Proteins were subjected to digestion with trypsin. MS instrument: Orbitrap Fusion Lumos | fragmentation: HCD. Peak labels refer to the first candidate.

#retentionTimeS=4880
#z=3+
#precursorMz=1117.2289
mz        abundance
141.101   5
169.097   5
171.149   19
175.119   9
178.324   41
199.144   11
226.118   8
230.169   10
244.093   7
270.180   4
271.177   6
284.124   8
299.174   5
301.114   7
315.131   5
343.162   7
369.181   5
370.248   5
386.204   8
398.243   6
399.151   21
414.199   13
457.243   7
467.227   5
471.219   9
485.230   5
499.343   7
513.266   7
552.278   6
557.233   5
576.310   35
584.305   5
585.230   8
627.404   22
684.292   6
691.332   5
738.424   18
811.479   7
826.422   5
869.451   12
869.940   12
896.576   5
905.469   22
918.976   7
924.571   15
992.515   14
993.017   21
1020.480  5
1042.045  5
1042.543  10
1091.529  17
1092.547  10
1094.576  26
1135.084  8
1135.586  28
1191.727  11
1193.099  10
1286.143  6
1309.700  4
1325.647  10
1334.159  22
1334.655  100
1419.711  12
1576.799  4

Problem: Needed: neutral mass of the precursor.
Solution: 3348.665 Da, i.e. (m/z − 1.00728) × 3.

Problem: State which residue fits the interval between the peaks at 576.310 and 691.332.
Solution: It works out to 115.022, which fits aspartate (D) (residue mass 115.027).

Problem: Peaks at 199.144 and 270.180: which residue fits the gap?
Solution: Observed 71.036, residue mass 71.037, matched to alanine (A).

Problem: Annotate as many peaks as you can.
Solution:
* 175.119 = y1
* 576.310 = y5
* 691.332 = y6
* 905.469 = y8
* 1091.529 = y10
* 869.451 = y14++
* 918.976 = y15++
* 992.515 = y16++
* 1042.045 = y17++
* 1135.084 = y18++
* 1334.159 = y22++
* 199.144 = b2
* 270.180 = b3
* 513.266 = b6
* 1325.647 = y22-NH3++
* 552.278 = b7-H2O
* 171.149 = a2
* 244.093 = int ADG
* 284.124 = int PGE
* 301.114 = int DGAG
* 315.131 = int ADGA
* 343.162 = int VADG
* 399.151 = int PGED
* 585.230 = int PGEDW
* 230.169 = cleaved tag
* 993.017 = y16++ isotope
* 1042.543 = y17++ isotope

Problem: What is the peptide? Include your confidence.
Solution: VVADGAGLPGEDWVFVSSK[+229.1629]DADLTDTAQTR, firm

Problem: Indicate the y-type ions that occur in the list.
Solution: y1, y5, y6, y8, y10, y14, y15, y16, y17, y18 and y22.